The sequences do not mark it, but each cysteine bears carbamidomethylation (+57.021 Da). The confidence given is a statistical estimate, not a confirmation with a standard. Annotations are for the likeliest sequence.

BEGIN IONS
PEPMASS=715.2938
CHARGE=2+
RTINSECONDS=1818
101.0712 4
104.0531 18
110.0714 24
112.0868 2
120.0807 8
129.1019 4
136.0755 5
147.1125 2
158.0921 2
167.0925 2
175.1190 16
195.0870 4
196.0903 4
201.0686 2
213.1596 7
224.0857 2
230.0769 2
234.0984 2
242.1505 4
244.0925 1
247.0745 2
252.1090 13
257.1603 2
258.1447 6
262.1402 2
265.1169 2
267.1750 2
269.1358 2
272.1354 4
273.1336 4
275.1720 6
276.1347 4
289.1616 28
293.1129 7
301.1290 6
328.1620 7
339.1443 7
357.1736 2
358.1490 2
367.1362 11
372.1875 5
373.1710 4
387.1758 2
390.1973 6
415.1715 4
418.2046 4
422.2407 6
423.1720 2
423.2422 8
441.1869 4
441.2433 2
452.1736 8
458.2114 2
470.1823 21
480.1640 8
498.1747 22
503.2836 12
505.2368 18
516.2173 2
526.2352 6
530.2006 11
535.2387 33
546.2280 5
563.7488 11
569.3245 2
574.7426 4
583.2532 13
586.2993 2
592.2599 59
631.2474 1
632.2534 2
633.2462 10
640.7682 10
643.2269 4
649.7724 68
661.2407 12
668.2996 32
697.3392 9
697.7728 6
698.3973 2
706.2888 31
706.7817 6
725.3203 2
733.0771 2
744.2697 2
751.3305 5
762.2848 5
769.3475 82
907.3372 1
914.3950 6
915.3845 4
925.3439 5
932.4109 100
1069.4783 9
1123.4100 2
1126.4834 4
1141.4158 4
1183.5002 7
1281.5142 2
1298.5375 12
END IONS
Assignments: 175.12 is y1 +R, 289.16 is y2 +N, 418.20 is y3 +E, 505.24 is y4 +S, 668.30 is y5 +Y, 769.35 is y6 +T, 932.41 is y7 +Y, 1069.48 is y8 +H, 535.24 is y8^2, 1126.48 is y9 +G, 563.75 is y9^2, 592.26 is y10^2 +G, 1298.54 is y11 +N(deam), 649.77 is y11^2, 247.07 is b2 +MN(deam), 498.17 is b5 +GGH, 661.24 is b6 +Y, 762.28 is b7 +T, 925.34 is b8 +Y, 1141.42 is b10 +SE, 158.09 is y1-NH3, 272.14 is y2-NH3, 751.33 is y6-H2O, 914.40 is y7-H2O, 915.38 is y7-NH3, 526.24 is y8-H2O^2, 583.25 is y10-H2O^2, 1281.51 is y11-NH3, 640.77 is y11-H2O^2, 480.16 is b5-H2O, 643.23 is b6-H2O, 744.27 is b7-H2O, 907.34 is b8-H2O, 1123.41 is b10-H2O, 470.18 is a5, 633.25 is a6, 706.29 is precursor-H2O^2, 706.78 is precursor-NH3^2, 167.09 is internal-GH-CO, 195.09 is internal-GH, 230.08 is internal-N(deam)GG, 244.09 is internal-EN, 252.11 is internal-GGH, 265.12 is internal-YT, 273.13 is internal-HY-CO, 301.13 is internal-HY, 358.15 is internal-GHY, 367.14 is internal-N(deam)GGH, 415.17 is internal-GGHY, 104.05 is immonium M, 110.07 is immonium H, 112.09 is immonium R-NH3, 136.08 is immonium Y
Assignment: MN(deam)GGHYTYSENR
Est. probability: 99%
Modifications: deamidation on N2; Mass error: +0.2 ppm; Intensity explained: 79%; Source protein: Parkinson disease protein 7 (PARK7, Q99497); Residues: 134-145; Protein's organism: Homo sapiens; Observed mass: 1428.573 Da

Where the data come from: Taxonomy: Homo sapiens. Conditions of this sample: strain: HCA2-hTert; material: primary fibroblasts; genotype: ATG7 knockout; treatment: heavy SILAC labeling (13C6 Arg, 13C6 Lys); time: 2 days of labeling; medium: SILAC MEM with 15% dialyzed FBS; setting: confluent quiescent culture. The experiment used HCD for fragmentation.